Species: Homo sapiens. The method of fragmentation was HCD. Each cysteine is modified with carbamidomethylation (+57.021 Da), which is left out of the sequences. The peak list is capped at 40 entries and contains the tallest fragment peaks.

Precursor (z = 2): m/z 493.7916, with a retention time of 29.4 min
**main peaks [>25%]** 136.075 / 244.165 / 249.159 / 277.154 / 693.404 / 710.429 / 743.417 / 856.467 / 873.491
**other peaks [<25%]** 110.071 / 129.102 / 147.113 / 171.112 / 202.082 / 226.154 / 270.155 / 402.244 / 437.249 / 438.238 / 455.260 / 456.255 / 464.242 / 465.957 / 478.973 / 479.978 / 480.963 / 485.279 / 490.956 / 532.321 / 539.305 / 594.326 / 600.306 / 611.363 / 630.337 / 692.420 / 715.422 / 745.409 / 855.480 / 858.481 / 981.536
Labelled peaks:
y(1) +K: 147.113
y(2) +P: 244.165
y(4) +PN: 455.260
y(5) +R: 611.363
y(6) +V: 710.429
y(7) +Y: 873.491
y(7)(2+): 437.249
b(2) +IY: 277.154
b(4) +VR: 532.321
b(6) +PN: 743.417
y(1)-H2O: 129.102
y(2)-H2O: 226.154
y(4)-NH3: 438.238
y(6)-NH3: 693.404
y(7)-NH3: 856.467
a(2): 249.159
a(6): 715.422
prec-NH3(2+): 485.279
immonium Y: 136.075
Interpretation: IYVRPNPK [99%]
Chemical formula: C46H75N13O11; Bond coverage: 6 of 7; Protein: Integrator complex subunit 6 (INTS6, Q9UL03); Residues whose order the peaks leave open: P5-N6